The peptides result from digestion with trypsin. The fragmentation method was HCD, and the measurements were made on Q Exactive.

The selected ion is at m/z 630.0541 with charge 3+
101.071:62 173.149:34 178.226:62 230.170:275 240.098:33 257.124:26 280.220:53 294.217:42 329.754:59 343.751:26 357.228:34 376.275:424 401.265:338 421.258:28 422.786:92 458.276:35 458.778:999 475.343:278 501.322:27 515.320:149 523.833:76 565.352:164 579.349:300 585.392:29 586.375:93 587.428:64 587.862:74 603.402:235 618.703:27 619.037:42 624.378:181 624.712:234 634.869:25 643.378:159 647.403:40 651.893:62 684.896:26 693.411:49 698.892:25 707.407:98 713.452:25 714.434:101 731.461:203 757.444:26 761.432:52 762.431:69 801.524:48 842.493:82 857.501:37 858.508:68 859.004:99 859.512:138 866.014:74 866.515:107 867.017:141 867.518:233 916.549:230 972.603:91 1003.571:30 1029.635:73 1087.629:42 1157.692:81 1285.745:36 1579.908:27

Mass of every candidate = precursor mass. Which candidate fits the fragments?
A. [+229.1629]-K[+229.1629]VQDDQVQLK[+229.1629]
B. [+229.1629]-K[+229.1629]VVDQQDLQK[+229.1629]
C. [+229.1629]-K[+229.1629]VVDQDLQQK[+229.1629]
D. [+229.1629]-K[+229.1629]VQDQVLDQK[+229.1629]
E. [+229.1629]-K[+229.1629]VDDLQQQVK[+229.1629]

The answer is E.

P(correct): 0.99
Peaks accounted for: 376.275 (y1); 475.343 (y2); 603.402 (y3); 731.461 (y4); 859.512 (y5); 972.603 (y6); 1087.629 (y7); 587.428 (b1); 294.217 (b1++); 343.751 (b2++); 801.524 (b3); 401.265 (b3++); 916.549 (b4); 458.778 (b4++); 1029.635 (b5); 515.320 (b5++); 1157.692 (b6); 579.349 (b6++); 1285.745 (b7); 643.378 (b7++); 707.407 (b8++); 585.392 (y3-H2O); 586.375 (y3-NH3); 713.452 (y4-H2O); 714.434 (y4-NH3); 842.493 (y5-NH3); 634.869 (b7-NH3++); 698.892 (b8-NH3++); 624.378 (p-NH3+++); 257.124 (int QQ); 101.071 (immonium Q); 230.170 (cleaved tag); 624.712 (p-NH3+++ iso1)